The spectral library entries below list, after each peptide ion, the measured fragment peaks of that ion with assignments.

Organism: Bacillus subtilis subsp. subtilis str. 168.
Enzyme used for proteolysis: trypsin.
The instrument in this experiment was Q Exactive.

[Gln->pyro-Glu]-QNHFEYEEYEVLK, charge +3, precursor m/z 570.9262
102.056 265 imm. E
110.072 200 imm. H
119.049 58
120.081 107 imm. F
129.102 371 y1-H2O
130.086 156 y1-NH3
136.076 999 imm. Y
143.082 333
147.113 248 y1
185.165 59
191.085 162
197.129 66
199.108 64
201.124 58
204.134 51
219.080 82
227.103 120
244.102 111
244.166 138
247.108 53
260.197 184 y2
293.113 172 internal EY
335.147 59 a3
358.208 50
359.267 69 y3
363.141 240 b3
404.145 51 internal EYE-H2O
422.158 61 internal EYE
459.255 167
482.213 85 a4
488.309 74 y4
498.270 56
510.210 200 b4
611.256 56 a5
639.252 428 b5
651.372 118 y5
780.411 121 y6
802.314 84 b6
804.394 239
839.396 59
Chance of being right: 0.99

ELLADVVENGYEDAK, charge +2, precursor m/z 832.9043
147.113 215 y1
201.087 250
215.139 807 a2
218.150 152 y2
234.146 423
243.134 999 b2
251.122 686
272.123 287
279.117 632
288.120 239
300.156 376 internal LAD
330.166 150
338.208 357 b3-H2O
347.230 911
356.220 358 b3
359.158 185
399.152 152
401.206 154
410.157 274
470.186 496
476.273 275
488.202 498
524.271 174 b5-H2O
556.262 146
563.307 317
573.282 248
583.273 477
601.286 399
634.343 602
682.311 183 y6
688.319 154
796.352 239 y7
816.409 399
925.397 494 y8
1023.520 171 b10-NH3
1024.461 759 y9
1123.533 181 y10
1186.575 231 b11-NH3
1238.552 499 y11
1309.588 294 y12
Chance of being right: 0.99

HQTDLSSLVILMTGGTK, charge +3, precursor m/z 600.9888
110.072 107 imm. H
120.081 145
129.103 325 y1-H2O
130.087 157 y1-NH3
136.076 999
147.113 213 y1
201.106 112
207.112 168
227.103 237
229.099 145
233.093 157 b4-NH3++
235.120 191
251.103 221
258.145 150
279.098 497
340.187 270
350.134 310
362.204 114 y4
375.226 109
463.251 259 y5
572.308 100
594.290 405 y6
609.336 557
660.366 137
707.376 419 y7
738.377 120
751.337 272 b7-H2O
769.347 114 b7
775.399 114
820.463 355 y8
851.464 119
864.421 174 b8-H2O
874.465 134
882.431 222 b8
922.503 196
981.501 210 b9
1005.508 116
1037.527 149
1102.561 334
1199.605 777
Chance of being right: 0.99